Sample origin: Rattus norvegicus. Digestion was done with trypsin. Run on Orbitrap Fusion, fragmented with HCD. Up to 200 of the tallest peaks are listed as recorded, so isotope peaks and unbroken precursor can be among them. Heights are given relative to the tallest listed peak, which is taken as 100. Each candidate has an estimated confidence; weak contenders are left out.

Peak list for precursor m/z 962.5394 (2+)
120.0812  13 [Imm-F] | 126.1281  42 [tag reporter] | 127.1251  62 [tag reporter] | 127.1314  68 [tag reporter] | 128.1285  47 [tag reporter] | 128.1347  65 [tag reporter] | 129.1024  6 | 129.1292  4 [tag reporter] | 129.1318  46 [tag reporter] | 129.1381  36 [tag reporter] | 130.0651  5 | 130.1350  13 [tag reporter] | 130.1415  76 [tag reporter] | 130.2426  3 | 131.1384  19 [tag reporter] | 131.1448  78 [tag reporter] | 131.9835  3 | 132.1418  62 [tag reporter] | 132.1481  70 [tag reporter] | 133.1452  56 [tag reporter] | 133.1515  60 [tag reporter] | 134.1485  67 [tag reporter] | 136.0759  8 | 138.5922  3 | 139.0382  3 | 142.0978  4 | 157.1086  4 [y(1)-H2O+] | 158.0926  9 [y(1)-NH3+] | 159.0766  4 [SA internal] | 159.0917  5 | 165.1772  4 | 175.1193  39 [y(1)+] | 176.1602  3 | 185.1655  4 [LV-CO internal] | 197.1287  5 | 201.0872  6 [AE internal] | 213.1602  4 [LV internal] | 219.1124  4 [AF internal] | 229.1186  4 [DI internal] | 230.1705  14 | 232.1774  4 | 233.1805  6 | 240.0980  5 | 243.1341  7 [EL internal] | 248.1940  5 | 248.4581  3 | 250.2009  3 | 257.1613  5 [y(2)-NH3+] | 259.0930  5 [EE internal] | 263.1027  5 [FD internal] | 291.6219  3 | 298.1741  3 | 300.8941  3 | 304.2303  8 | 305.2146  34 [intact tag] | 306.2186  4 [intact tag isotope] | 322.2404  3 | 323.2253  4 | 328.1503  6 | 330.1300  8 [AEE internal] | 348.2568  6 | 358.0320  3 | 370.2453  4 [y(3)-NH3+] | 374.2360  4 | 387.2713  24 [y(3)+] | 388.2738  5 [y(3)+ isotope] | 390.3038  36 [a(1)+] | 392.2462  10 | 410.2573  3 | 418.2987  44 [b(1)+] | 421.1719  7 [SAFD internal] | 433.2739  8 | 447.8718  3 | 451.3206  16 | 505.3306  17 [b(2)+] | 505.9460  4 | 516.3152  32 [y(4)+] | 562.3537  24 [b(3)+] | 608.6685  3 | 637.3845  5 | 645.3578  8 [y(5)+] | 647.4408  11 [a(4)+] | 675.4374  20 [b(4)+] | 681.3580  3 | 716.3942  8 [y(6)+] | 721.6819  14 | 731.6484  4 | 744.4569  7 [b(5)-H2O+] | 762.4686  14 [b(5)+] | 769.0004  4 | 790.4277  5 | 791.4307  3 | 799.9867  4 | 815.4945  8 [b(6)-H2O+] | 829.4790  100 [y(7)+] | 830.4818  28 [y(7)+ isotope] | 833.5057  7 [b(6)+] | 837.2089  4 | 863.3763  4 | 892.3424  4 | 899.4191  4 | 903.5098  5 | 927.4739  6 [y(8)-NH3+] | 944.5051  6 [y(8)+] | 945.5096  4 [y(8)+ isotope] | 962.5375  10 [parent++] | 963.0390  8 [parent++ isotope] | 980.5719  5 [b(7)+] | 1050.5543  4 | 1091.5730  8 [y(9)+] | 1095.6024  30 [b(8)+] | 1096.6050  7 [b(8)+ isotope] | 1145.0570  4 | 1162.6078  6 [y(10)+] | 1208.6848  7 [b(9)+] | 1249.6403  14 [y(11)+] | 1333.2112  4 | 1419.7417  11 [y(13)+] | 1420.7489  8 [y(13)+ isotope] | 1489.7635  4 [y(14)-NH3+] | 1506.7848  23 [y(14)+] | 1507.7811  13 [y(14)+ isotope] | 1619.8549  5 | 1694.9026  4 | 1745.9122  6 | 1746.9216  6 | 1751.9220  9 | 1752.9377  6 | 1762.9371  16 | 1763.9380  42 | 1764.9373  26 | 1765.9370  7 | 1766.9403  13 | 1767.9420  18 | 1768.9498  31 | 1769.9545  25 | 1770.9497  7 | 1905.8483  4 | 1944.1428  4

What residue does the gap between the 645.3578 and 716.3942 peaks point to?
gap=71.0364; residue=alanine (A); residue mass=71.0371

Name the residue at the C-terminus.
Arginine, written R.

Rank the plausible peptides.
[+304.2071]-LSGLSAFDIAEELVR [99%]

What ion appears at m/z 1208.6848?
The signal at m/z 1208.6848 corresponds to b(9)+, namely the first 9 residues (LSGLSAFDI), charge 1+.